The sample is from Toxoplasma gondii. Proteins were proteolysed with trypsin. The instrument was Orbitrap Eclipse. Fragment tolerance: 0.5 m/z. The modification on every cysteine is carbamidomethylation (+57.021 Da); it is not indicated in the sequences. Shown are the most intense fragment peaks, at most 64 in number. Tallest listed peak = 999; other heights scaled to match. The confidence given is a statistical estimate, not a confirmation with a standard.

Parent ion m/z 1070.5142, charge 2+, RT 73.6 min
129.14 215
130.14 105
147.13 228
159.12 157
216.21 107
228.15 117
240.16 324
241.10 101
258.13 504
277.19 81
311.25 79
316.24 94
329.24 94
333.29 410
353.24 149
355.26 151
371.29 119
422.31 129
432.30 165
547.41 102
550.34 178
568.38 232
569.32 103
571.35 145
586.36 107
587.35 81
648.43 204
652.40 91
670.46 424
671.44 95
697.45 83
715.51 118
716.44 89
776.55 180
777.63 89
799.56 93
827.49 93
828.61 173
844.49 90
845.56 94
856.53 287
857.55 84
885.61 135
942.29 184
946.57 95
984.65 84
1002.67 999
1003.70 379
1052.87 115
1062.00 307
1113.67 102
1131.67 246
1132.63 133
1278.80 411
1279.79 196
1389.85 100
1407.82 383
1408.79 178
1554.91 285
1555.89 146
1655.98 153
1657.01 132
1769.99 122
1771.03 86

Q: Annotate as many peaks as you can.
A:
  147.13 y1
  333.29 y2
  432.30 y3
  547.41 y4
  648.43 y5
  776.55 y6
  1002.67 y8
  1131.67 y9
  1278.80 y10
  1407.82 y11
  1554.91 y12
  1655.98 y13
  828.61 y13²⁺
  1769.99 y14
  885.61 y14²⁺
  942.29 y15²⁺
  258.13 b2
  371.29 b3
  586.36 b5
  129.14 y1-H2O
  316.24 y2-NH3
  984.65 y8-H2O
  1113.67 y9-H2O
  1389.85 y11-H2O
  240.16 b2-H2O
  353.24 b3-H2O
  568.38 b5-H2O
  715.51 b6-H2O
  844.49 b7-H2O
  845.56 b7-NH3
  1062.00 p-H2O²⁺
  159.12 imm W
  777.63 y6 M+1
  1003.70 y8 M+1
  1132.63 y9 M+1
  1279.79 y10 M+1
  1408.79 y11 M+1
  1555.89 y12 M+1
  1657.01 y13 M+1
  1771.03 y14 M+1

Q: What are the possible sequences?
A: EQLNTFEFEPEKTDVWK - confident, 99%

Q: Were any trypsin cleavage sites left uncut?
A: missed=1; after K12.

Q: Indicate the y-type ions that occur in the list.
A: y1, y2, y3, y4, y5, y6, y8, y9, y10, y11, y12, y13, y14 and y15.

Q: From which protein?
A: ATP synthase subunit gamma, mitochondrial (TGME49_231910, A0A125YUH1), residues 227 to 243.